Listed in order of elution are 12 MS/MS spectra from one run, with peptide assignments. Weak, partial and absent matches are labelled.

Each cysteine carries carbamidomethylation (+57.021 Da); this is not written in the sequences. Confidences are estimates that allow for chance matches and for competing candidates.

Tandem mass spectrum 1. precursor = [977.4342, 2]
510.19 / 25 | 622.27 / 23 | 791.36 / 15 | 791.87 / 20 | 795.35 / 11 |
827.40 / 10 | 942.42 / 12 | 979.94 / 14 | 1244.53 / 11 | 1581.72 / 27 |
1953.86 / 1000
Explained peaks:
mz,ion
795.35,y8+
942.42,y9+ +F
1244.53,y12+ +SSQ
1581.72,y15+ +HLS
791.36,y15++
510.19,b5+
Best candidate: GEDAHLSSSQFSSGSQSSR [0.90]

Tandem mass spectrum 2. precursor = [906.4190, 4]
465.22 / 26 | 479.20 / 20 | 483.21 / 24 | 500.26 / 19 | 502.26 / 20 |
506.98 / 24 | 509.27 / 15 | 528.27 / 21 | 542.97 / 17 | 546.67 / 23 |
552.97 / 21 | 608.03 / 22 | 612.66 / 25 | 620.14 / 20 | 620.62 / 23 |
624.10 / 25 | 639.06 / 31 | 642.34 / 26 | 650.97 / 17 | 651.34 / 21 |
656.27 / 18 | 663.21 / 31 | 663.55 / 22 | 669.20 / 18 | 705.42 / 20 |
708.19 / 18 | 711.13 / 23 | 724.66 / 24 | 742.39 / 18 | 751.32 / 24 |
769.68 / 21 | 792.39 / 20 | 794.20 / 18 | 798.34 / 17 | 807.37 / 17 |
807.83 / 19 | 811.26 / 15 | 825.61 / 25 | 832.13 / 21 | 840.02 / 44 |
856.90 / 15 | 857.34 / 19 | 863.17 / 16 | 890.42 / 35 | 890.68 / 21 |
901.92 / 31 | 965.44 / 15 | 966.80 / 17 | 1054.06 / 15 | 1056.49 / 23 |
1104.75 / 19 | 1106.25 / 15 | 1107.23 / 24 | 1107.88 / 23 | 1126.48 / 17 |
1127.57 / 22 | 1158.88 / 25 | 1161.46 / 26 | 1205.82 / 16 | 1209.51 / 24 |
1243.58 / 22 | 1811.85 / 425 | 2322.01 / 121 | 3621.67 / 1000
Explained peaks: none
Best candidate: not identified

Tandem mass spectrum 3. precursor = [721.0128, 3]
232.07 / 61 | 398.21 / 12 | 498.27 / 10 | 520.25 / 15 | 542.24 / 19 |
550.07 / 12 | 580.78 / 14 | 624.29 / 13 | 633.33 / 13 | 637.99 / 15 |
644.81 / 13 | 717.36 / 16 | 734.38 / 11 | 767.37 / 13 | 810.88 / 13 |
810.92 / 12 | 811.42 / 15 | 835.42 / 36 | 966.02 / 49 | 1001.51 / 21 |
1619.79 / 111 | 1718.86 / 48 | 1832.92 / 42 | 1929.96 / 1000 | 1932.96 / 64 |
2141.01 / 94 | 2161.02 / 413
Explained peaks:
mz,ion
520.25,y6+
633.33,y7+ +I
734.38,y8+ +T
835.42,y9+ +T
580.78,y12++ +TSH
717.36,y15++ +SVS
1619.79,y17+ +SV
1718.86,y18+ +V
1832.92,y19+ +N
1929.96,y20+ +P
232.07,b2+ +CA
542.24,b5+ +PNV
2161.02,precursor+
Best candidate: CAPNVSVSVSTSHTTISGGGSR [0.90]

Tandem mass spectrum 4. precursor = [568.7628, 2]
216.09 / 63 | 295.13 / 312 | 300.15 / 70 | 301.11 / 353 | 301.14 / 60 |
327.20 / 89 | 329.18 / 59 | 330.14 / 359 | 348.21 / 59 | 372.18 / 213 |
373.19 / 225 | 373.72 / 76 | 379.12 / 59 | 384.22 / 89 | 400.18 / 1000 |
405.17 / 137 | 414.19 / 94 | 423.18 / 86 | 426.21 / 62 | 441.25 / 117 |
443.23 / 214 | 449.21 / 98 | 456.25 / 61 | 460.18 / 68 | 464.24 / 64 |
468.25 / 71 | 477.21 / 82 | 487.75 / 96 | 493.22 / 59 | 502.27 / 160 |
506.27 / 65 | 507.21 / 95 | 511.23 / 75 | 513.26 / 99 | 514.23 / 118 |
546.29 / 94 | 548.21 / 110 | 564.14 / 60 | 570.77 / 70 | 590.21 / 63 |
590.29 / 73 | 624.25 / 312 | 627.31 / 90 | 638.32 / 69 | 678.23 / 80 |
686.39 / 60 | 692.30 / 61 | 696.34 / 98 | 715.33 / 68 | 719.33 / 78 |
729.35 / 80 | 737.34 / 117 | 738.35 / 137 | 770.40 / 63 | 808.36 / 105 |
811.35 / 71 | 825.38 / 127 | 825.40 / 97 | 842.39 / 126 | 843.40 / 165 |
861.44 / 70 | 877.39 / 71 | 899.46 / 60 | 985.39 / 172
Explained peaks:
mz,ion
295.13,y2+ +FE
423.18,y3+ +Q
624.25,y5+ +NS
737.34,y6+ +I
301.11,b3+ +GEN
400.18,b4+ +V
513.26,b5+ +I
842.39,b8+ +NSQ
405.17,y3-H2O+
719.33,y6-H2O+
372.18,a4+
327.20,int. NVI
330.14,int. NSQ
Best candidate: GENVINSQFE [0.99]

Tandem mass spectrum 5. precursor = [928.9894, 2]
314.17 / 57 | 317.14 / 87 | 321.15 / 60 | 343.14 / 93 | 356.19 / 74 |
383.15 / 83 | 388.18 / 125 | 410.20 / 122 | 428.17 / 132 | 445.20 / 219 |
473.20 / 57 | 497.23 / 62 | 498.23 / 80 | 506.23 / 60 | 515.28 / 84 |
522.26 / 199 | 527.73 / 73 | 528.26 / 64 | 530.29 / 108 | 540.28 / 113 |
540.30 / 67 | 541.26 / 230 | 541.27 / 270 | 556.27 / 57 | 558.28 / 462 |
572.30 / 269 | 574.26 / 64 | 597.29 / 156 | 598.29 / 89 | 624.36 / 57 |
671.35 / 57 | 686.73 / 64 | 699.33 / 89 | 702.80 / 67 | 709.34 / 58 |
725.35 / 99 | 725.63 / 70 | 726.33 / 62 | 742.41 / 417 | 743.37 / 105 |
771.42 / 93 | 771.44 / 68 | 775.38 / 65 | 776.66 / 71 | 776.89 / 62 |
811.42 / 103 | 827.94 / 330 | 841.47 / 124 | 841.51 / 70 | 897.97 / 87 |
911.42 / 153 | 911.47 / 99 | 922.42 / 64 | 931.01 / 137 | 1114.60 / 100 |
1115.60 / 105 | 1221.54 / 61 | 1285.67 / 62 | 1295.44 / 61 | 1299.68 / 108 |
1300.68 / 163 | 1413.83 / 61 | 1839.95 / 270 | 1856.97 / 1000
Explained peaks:
mz,ion
515.28,y5+
572.30,y6+ +G
742.41,y8+ +GI
841.47,y9+ +V
1114.60,y12+ +TTA
1299.68,y14+ +GQ
827.94,y18++
388.18,b4+
445.20,b5+ +G
558.28,b6+ +L
743.37,b8+ +GQ
1285.67,b14+
428.17,b5-NH3+
540.28,b6-H2O+
541.26,b6-NH3+
597.29,b7-H2O+
598.29,b7-NH3+
725.35,b8-H2O+
726.33,b8-NH3+
530.29,a6+
356.19,int. NAGL
1300.68,y14+ iso1
Best candidate: TTNAGLGQTTAVGIGGDPVK [0.90]

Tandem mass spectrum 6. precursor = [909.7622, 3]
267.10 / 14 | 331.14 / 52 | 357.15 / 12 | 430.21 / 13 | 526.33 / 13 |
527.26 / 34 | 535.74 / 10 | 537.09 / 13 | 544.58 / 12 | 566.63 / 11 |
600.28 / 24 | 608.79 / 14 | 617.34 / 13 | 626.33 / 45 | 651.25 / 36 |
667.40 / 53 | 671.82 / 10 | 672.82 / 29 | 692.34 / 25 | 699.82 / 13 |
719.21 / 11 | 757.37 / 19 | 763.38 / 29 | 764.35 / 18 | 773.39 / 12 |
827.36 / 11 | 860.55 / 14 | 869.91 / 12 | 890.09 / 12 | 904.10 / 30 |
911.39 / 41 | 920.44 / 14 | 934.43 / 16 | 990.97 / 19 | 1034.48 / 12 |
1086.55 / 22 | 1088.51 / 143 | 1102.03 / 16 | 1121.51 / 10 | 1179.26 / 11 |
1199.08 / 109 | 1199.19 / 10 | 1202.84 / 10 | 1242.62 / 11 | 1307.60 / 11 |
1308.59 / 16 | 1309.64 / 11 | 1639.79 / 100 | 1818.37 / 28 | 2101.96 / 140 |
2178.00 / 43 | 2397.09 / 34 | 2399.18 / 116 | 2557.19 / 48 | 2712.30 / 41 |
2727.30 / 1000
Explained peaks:
mz,ion
692.34,y7+
934.43,y10+ +GQG
1088.51,y12+ +PG
608.79,y13++ +Q
672.82,y14++ +Q
920.44,y19++
2101.96,y21+ +FD
1199.08,y24++ +PVV
2557.19,y25+ +C
1307.60,y26++ +G
331.14,b3+ +IGC
527.26,b5+ +PV
626.33,b6+ +V
773.39,b7+ +F
1639.79,b15+
535.74,y12-H2O++
600.28,y13-NH3++
904.10,precursor-NH3+++
2727.30,precursor+
Best candidate: IGCPVVFDATHSVQQPGGQGTSSGGQR [0.90]

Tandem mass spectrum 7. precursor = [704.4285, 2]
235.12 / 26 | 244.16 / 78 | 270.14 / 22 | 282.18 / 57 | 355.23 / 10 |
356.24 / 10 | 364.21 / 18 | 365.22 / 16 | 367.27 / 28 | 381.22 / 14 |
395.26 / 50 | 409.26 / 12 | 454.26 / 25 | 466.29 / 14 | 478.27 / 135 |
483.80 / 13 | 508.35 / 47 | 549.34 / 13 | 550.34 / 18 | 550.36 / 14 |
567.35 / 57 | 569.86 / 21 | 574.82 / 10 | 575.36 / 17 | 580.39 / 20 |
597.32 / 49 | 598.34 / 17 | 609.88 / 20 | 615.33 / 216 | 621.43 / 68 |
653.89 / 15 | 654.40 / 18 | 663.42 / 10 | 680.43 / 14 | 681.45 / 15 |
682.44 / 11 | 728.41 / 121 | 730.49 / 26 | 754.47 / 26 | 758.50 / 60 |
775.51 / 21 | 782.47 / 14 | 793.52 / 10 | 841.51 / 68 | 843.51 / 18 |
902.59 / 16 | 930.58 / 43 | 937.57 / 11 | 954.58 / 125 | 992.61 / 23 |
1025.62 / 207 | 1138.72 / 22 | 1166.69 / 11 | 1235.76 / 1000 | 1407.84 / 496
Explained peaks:
mz,ion
244.16,y2+ +PK
381.22,y3+ +H
478.27,y4+ +P
615.33,y5+ +H
728.41,y6+ +L
841.51,y7+ +I
954.58,y8+ +L
1025.62,y9+ +A
1138.72,y10+ +I
569.86,y10++
1235.76,y11+ +P
653.89,y12++ +A
270.14,b3+ +TAP
454.26,b5+ +IA
567.35,b6+ +L
680.43,b7+ +I
793.52,b8+ +L
930.58,b9+ +H
937.57,y8-NH3+
365.22,b4-H2O+
549.34,b6-H2O+
775.51,b8-H2O+
1407.84,precursor+
235.12,int. HP
282.18,int. API
395.26,int. PIAL
508.35,int. PIALI
621.43,int. PIALIL
Best candidate: TAPIALILHPHPK [0.99]

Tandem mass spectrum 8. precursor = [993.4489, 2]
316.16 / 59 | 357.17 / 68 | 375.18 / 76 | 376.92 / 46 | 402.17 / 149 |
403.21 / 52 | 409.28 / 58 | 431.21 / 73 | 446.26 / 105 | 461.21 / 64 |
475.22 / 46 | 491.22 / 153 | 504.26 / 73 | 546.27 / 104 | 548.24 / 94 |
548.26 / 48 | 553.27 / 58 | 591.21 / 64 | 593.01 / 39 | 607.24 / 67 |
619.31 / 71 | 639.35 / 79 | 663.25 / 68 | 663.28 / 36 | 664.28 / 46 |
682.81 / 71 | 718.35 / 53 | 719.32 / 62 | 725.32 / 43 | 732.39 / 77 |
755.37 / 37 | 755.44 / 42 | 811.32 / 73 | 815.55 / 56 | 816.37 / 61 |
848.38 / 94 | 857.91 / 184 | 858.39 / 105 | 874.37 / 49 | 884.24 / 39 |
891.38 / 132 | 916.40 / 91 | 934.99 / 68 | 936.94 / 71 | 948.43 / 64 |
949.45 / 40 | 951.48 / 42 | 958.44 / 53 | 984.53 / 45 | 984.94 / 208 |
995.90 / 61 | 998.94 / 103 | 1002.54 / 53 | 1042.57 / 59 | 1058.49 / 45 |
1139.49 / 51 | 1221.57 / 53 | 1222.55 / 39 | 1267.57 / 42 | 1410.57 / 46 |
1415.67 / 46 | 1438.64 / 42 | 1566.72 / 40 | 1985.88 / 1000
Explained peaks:
mz,ion
491.22,y4+
719.32,y6+ +DI
948.43,y9+ +TGA
548.26,y10++ +F
1438.64,y13+ +DID
1566.72,y14+ +Q
548.24,b5+
663.28,b6+ +D
891.38,b8+ +ID
1139.49,b10+ +FT
1267.57,b12+ +GA
848.38,y15-H2O++
874.37,b8-NH3+
984.94,precursor-NH3++
1985.88,precursor+
357.17,int. QDI
Best candidate: NASFQDIDFTGADISNN[Deamidated]R [0.30]; else NASFQDIDFTGADISN[Deamidated]NR [0.15]; else NASFQDIDFTGADISNNR[Deamidated] [0.10]
Same sequence; the site is what is uncertain.

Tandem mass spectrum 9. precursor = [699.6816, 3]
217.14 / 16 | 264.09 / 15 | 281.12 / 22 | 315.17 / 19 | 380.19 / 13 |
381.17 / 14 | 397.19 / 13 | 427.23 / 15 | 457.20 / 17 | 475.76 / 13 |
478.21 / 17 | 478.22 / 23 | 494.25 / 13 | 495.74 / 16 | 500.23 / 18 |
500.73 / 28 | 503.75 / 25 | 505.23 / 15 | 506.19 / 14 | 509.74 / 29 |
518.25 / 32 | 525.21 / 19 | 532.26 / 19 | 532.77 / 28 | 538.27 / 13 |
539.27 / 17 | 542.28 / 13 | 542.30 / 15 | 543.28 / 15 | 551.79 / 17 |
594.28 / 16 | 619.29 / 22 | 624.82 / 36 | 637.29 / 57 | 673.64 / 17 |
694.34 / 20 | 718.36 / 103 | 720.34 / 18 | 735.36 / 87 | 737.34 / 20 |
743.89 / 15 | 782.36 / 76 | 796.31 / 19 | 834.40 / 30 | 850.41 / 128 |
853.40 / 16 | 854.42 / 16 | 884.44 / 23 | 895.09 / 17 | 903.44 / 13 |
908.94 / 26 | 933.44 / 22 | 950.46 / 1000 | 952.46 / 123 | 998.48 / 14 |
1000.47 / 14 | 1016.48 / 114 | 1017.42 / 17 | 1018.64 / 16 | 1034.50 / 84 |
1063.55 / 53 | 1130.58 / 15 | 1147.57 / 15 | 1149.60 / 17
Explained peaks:
mz,ion
594.28,y5+
782.36,y7+ +ST
853.40,y8+ +A
950.46,y9+ +P
1063.55,y10+ +I
637.29,b5+
850.41,b7+ +VN
1034.50,b9+ +PS
1147.57,b10+ +I
315.17,y3-H2O+
933.44,y9-NH3+
854.42,y16-NH3++
518.25,b4-H2O+
619.29,b5-H2O+
718.36,b6-H2O+
1016.48,b9-H2O+
217.14,a2+
478.22,int. YTVN
Best candidate: MLQYTVNPSIPASTFNADK [0.90]

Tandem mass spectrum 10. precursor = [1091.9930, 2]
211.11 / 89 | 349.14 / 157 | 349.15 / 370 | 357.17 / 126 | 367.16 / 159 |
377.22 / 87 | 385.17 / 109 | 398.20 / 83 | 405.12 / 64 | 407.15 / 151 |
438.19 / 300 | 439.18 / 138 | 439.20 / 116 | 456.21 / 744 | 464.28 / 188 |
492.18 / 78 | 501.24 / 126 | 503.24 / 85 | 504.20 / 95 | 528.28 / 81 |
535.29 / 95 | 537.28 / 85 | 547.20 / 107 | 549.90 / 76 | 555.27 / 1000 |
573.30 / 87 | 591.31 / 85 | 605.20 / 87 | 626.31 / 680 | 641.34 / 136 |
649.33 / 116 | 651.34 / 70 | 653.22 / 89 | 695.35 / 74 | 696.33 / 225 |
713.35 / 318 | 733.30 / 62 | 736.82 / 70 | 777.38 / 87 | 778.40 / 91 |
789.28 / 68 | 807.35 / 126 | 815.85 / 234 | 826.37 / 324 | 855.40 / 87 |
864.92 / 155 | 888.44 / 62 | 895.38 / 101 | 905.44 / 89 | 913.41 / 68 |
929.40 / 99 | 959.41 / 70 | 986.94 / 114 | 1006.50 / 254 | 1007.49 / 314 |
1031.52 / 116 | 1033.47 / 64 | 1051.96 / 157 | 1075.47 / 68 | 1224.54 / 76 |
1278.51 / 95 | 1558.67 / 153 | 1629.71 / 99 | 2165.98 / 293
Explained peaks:
mz,ion
377.22,y3+ +MVK
535.29,y5+ +AS
649.33,y6+ +N
777.38,y7+ +Q
905.44,y8+ +Q
1006.50,y9+ +T
986.94,y19++
211.11,b2+ +Q[Ammonia-loss]V
385.17,b4+ +SS
456.21,b5+ +A
555.27,b6+ +V
626.31,b7+ +A
713.35,b8+ +S
959.41,b10+ +MD
1278.51,b13+ +SMT
888.44,y8-NH3+
855.40,y16-H2O++
367.16,b4-H2O+
438.19,b5-H2O+
439.18,b5-NH3+
696.33,b8-NH3+
826.37,b9-H2O+
357.17,a4+
1007.49,y9+ iso1
Best candidate: Q[Ammonia-loss]VSSAVASMDSMTQQNASMVK [0.70]

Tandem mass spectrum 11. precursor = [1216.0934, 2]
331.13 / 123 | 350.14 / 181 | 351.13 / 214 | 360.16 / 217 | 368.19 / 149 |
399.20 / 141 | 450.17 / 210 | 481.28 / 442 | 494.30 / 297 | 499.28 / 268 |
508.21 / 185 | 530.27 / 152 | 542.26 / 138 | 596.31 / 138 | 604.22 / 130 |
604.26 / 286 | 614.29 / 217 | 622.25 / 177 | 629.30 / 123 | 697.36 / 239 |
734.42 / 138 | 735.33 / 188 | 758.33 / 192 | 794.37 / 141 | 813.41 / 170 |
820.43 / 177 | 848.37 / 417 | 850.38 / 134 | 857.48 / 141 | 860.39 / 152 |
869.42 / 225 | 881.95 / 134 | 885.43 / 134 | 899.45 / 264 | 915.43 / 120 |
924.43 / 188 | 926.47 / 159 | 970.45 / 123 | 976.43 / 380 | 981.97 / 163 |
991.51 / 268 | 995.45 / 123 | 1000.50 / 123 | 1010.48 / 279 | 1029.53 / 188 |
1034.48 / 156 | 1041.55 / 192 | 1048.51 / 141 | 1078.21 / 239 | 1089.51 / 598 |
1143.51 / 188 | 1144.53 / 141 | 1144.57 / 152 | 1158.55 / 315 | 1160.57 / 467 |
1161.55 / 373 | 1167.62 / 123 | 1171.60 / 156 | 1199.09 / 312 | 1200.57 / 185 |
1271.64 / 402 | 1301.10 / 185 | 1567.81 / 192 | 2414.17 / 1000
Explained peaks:
mz,ion
848.37,y8+
976.43,y9+ +Q
1089.51,y10+ +L
1160.57,y11+ +A
499.28,b5+
899.45,b9+
1158.55,b12+ +GAM
1271.64,b13+ +I
331.13,y3-H2O+
604.22,y6-NH3+
368.19,b4-H2O+
481.28,b5-H2O+
596.31,b6-NH3+
1010.48,b11-NH3+
Best candidate: ALNSINTNAGAMIALQNLNGTNSE [0.90]

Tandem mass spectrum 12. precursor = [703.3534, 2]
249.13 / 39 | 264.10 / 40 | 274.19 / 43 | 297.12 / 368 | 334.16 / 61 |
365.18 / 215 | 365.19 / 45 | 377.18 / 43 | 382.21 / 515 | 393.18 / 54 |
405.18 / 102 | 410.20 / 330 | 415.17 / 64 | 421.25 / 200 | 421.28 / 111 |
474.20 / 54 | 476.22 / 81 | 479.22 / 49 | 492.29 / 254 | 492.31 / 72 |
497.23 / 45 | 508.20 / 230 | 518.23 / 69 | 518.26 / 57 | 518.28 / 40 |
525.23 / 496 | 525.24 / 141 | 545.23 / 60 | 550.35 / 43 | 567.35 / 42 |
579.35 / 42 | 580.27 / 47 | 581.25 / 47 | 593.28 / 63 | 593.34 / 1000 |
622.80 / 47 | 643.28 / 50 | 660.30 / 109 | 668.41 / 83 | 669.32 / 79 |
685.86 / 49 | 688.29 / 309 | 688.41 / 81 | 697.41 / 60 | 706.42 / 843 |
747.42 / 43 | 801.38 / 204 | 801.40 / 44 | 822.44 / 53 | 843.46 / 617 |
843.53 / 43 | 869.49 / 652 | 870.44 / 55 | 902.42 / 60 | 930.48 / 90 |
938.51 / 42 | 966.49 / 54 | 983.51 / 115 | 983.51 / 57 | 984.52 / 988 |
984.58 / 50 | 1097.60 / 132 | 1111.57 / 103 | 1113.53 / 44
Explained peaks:
mz,ion
843.46,y8+
930.48,y9+ +S
405.18,b4+
476.22,b5+ +A
660.30,b7+ +SP
870.44,b9+ +PL
983.51,b10+ +L
1111.57,b12+ +AG
518.26,y5-H2O+
545.23,b6-H2O+
Best candidate: AAFDASPPLLAGFE [0.85]

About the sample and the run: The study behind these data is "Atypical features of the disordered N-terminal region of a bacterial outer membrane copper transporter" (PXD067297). Material from Caulobacter vibrioides NA1000 was analysed. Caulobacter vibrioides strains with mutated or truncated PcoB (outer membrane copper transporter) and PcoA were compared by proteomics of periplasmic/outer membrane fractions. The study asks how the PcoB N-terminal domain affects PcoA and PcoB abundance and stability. The sample: strain: NA1000; medium: PYE. Digestion was done with trypsin. The experiment used timsTOF Pro as its mass spectrometer.